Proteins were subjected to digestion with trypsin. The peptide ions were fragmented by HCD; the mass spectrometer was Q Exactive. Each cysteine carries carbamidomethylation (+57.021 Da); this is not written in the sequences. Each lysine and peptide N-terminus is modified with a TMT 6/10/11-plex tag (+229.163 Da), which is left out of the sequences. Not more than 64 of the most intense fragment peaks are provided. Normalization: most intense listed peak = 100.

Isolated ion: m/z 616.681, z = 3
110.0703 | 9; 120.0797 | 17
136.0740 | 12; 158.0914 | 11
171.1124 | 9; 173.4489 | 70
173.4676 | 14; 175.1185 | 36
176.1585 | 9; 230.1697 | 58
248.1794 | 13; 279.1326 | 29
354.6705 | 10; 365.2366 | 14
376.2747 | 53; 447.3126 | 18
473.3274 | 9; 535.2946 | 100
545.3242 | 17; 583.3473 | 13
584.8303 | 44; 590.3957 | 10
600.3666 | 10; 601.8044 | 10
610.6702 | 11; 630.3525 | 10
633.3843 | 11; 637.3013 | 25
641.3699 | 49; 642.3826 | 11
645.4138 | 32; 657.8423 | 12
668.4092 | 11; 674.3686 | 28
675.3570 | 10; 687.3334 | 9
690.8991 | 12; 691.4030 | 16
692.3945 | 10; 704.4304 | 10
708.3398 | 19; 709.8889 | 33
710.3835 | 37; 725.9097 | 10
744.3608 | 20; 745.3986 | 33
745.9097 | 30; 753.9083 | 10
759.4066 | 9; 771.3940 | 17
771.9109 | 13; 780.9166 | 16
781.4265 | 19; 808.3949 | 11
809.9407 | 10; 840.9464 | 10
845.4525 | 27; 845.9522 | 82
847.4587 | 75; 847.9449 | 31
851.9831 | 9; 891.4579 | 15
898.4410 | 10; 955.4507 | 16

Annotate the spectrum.
175.1185: y_1 +R, 630.3525: y_6, 759.4066: y_7 +E, 545.3242: b_5(2+), 674.3686: b_7(2+) +EE, 709.8889: b_8(2+) +A, 745.3986: b_9(2+) +A, 780.9166: b_10(2+) +A, 158.0914: y_1-NH3, 771.9109: b_10-H2O(2+), 610.6702: p-H2O(3+), 230.1697: whole tag

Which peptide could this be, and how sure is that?
LKEMEEEAAALR
Assignment confidence: high
Lower-ranked matches: n/a

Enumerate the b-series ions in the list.
b5, b7, b8, b9 and b10.